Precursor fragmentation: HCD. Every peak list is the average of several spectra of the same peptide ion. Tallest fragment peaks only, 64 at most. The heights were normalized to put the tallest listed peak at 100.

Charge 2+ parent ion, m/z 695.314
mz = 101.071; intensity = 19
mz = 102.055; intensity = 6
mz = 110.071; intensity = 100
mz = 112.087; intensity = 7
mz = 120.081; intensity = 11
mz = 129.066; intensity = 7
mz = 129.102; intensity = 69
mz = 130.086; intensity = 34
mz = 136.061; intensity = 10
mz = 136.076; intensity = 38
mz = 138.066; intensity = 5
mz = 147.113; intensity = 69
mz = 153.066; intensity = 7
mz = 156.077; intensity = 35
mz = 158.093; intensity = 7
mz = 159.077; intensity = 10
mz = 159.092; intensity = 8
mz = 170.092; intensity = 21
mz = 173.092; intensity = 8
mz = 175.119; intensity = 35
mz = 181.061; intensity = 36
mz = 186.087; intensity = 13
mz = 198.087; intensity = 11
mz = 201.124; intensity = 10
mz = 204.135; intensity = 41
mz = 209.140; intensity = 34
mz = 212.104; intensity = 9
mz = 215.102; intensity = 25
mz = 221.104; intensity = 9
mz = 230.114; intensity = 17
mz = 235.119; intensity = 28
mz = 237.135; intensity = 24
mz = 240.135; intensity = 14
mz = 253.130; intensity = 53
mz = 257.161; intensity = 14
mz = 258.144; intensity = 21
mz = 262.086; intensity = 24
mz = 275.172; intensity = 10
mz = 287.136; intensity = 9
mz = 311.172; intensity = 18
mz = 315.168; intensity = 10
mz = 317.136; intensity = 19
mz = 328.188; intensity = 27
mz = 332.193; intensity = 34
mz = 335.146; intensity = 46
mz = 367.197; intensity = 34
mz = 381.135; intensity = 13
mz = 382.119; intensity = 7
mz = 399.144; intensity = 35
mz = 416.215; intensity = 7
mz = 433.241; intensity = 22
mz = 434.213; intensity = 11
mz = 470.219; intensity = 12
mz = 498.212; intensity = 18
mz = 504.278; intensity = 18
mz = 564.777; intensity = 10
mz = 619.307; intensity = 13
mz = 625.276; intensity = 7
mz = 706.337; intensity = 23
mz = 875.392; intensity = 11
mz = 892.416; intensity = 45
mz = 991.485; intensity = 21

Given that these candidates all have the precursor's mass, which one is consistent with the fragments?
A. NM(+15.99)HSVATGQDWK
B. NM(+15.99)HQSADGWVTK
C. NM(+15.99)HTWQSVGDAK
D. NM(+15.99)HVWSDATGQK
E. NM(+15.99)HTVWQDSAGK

Answer: D

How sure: high, 99%
Assignments:
110.071,H immonium
129.102,y1-H2O
147.113,y1
335.146,b3-CH4SO
892.416,y8
399.144,b3
209.140,int(HV-CO)
130.086,y1-NH3
332.193,y3
237.135,int(HV)
262.086,b2
706.337,y7
433.241,y4
991.485,y9
258.144,y2-NH3
101.071,Q immonium
498.212,b4
504.278,y5
230.114,int(ATG)
257.161,y2-H2O
186.087,int(GQ)
619.307,y6
381.135,b3-H2O
470.219,a4
875.392,y8-NH3
198.087,b2-CH4SO
434.213,b4-CH4SO
315.168,y3-NH3
159.077,int(TG)
275.172,y2
564.777,y10^2
212.104,int(ATG-H2O)
287.136,int(TGQ)
159.092,W immonium
173.092,int(AT)
382.119,b3-NH3
158.093,int(GQ-CO)
416.215,y4-NH3